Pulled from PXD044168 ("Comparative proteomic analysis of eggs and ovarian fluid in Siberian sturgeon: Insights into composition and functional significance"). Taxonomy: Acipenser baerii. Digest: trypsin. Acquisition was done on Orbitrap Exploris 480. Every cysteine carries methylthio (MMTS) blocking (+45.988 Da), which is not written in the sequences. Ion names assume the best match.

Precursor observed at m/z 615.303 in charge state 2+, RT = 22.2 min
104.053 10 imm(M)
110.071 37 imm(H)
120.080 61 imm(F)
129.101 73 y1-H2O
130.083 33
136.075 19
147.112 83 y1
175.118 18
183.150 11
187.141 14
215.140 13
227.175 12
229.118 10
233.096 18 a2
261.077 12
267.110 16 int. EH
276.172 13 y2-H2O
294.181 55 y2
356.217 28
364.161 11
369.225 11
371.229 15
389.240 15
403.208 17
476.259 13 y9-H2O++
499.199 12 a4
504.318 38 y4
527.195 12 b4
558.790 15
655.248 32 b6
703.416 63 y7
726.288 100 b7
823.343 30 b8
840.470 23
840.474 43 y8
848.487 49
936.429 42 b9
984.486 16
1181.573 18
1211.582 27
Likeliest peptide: MEEHGAAPIFK (near certain)
Modifications: none
Theoretical neutral mass: 1228.5910 Da
Matched intensity: 66%
Cleavages seen: 7 of 10
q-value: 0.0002
Source protein: Hydroxysteroid dehydrogenase-like protein 2 (hsdl2, A0AAD8LVH7)
Residues: 285-295
Residues whose order the peaks leave open: M1-E3, G5-A6